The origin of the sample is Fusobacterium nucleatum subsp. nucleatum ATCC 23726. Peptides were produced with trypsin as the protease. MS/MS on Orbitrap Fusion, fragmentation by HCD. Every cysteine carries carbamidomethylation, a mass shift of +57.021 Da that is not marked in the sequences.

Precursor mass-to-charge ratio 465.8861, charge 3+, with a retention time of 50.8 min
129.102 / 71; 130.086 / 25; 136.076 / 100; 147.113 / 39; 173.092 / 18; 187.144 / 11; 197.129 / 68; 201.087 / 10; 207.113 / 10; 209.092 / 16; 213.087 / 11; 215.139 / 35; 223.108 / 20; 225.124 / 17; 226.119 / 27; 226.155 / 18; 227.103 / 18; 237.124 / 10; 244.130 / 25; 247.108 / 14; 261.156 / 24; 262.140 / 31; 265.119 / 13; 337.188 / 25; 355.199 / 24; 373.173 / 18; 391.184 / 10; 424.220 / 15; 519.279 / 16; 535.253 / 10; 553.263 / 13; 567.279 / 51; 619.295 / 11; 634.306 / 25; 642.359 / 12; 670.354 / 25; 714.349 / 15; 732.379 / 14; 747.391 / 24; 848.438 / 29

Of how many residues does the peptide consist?
11 residues in total.

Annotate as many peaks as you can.
* 129.102 = y1-H2O
* 130.086 = y1-NH3
* 136.076 = Y immonium
* 147.113 = y1
* 226.155 = b2
* 244.130 = y2-NH3
* 261.156 = y2
* 337.188 = b3-H2O
* 355.199 = b3
* 424.220 = y3
* 535.253 = y4-H2O
* 553.263 = y4
* 567.279 = b5
* 714.349 = b6

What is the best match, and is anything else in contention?
KPEPDFEEYNK (almost certain)
Apparently also in the isolation window: ELGSYTLDKEDK (3+, m/z 466.57): y2 262.140, y3 391.184, y4 519.279, y5 634.306, y6 747.391, y7 848.438